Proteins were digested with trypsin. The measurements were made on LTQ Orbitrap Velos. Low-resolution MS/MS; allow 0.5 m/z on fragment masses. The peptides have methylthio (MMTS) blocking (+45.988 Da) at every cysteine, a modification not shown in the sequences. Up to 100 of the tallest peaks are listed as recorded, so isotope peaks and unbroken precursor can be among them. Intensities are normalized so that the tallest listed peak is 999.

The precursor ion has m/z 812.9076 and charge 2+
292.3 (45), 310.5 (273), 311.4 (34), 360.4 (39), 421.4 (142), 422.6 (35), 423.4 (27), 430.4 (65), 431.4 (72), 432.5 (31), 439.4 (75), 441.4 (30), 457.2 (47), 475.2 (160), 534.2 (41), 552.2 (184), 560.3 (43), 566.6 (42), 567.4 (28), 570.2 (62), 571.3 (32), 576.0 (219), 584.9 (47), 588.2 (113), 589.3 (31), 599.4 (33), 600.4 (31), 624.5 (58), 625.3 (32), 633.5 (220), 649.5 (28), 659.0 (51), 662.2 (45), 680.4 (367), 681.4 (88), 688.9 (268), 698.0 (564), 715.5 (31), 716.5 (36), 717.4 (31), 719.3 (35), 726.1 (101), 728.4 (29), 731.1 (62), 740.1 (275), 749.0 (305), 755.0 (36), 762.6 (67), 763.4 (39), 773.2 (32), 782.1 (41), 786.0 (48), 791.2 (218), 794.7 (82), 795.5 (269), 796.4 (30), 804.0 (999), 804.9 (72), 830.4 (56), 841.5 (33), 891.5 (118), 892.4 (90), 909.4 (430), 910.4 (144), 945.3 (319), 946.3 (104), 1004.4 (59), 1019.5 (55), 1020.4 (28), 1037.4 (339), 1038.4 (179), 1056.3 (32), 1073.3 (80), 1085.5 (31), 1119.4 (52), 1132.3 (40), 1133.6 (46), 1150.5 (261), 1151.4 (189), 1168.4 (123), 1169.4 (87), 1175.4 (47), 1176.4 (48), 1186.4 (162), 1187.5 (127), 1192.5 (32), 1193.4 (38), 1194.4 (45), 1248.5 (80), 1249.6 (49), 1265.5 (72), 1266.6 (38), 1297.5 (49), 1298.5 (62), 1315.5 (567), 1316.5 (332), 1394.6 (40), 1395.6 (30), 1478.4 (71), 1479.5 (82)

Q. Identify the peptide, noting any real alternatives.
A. TEEDLKNDKIEYK, very high

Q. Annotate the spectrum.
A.
457.2,b4-18
475.2,b4
534.2,y4-18
552.2,y4
560.3,a5
570.2,b5-18
576.0,y9(2+)
588.2,b5
589.3,b5 isotope
633.5,y10(2+)
680.4,y5
681.4,y5 isotope
688.9,y11-18(2+)
698.0,y11(2+)
716.5,b6
740.1,b12(2+)
795.5,y6
796.4,y6 isotope
804.0,prec-18(2+)
830.4,b7
891.5,y7-18
909.4,y7
910.4,y7 isotope
945.3,b8
946.3,b8 isotope
1019.5,y8-18
1037.4,y8
1038.4,y8 isotope
1056.3,b9-17
1073.3,b9
1133.6,y9-17
1150.5,y9
1151.4,y9 isotope
1168.4,b10-18
1169.4,b10-18 isotope
1186.4,b10
1187.5,b10 isotope
1248.5,y10-17
1249.6,y10-17 isotope
1265.5,y10
1266.6,y10 isotope
1297.5,b11-18
1298.5,b11-17
1315.5,b11
1316.5,b11 isotope
1394.6,y11
1395.6,y11 isotope

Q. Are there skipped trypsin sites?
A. The chain stayed uncut after K6 and K9, which makes 2.

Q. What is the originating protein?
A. Dihydrolipoyl dehydrogenase (BEMITA_LOCUS11262, A0A7S5HGS6), residues 402 to 414.

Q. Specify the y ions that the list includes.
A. y4, y5, y6, y7, y8, y9, y10 and y11.

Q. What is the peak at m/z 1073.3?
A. What appears at m/z 1073.3 is b9, namely the first 9 residues (TEEDLKNDK), charge 1+.